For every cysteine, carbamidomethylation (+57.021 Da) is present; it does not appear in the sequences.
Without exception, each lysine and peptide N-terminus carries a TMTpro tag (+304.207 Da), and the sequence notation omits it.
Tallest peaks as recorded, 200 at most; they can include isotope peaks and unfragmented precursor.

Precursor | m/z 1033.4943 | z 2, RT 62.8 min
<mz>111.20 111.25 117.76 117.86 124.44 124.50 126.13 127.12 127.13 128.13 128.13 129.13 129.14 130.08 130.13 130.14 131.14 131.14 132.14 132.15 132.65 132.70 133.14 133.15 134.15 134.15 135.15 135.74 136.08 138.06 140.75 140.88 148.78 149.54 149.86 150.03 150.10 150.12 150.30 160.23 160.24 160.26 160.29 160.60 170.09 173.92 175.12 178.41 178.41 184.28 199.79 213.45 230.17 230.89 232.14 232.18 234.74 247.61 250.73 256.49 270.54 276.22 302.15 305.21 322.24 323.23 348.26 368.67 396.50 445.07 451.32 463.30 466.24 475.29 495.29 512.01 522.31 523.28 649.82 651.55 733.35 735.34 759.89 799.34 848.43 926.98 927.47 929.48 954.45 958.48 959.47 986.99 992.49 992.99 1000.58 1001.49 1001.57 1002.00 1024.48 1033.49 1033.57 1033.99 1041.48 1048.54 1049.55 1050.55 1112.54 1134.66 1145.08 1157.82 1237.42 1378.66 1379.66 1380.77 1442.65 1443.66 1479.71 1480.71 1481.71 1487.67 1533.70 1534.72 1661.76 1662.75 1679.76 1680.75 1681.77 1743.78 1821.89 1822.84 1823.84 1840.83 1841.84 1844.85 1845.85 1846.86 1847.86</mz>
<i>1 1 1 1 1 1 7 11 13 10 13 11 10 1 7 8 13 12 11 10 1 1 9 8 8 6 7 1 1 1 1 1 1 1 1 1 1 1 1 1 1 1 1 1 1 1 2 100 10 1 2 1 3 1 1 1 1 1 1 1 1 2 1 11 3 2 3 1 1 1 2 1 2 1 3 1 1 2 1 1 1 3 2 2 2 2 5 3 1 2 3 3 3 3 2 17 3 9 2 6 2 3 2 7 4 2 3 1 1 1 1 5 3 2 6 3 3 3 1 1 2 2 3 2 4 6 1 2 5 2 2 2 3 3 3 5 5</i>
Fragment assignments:
ion	m/z
y(1)	175.12
y(2)	232.14
y(4)	466.24
y(7)	799.34
y(10)	1112.54
y(13)	1442.65
b(1)	523.28
b(5)	954.45
b(6)	1041.48
y(3)-17	302.15
y(7)-64	735.34
y(8)-64	848.43
y(10)-64	1048.54
y(13)-64	1378.66
y(14)-64	1479.71
a(1)	495.29
precursor-64^2+	1001.49
precursor^2+	1033.49
cleaved tag	305.21
reporter ion	126.13
reporter ion	127.12
reporter ion	127.13
reporter ion	128.13
reporter ion	128.13
reporter ion	129.13
reporter ion	129.14
reporter ion	130.13
reporter ion	130.14
reporter ion	131.14
reporter ion	131.14
reporter ion	132.14
reporter ion	132.15
reporter ion	133.14
reporter ion	133.15
reporter ion	134.15
reporter ion	134.15
reporter ion	135.15
precursor-64^2+ isotope	1002.00
precursor^2+ isotope	1033.99
y(10)-64 isotope	1049.55
y(10)-64 2nd isotope	1050.55
y(13)-64 isotope	1379.66
y(13) isotope	1443.66
y(14)-64 isotope	1480.71
y(14)-64 2nd isotope	1481.71
Matches:
1. W[+31.9898]TSQDSLLGM[+15.9949]EFSGR: 0.40
Observed mass: 2064.974 Da

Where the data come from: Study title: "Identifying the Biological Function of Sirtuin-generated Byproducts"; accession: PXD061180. The sample was taken from Homo sapiens. Conditions of this sample: strain: HCT116; material: cell lysate; extract: soluble fraction after 48-58 °C heat gradient; multiplexed treatments: water control, O-acetyl-ADP-ribose, ADP-ribose, nicotinamide, NAD, AMP (1 mM each). Proteins were proteolysed with trypsin. Data were collected with HCD fragmentation on Orbitrap Fusion Lumos.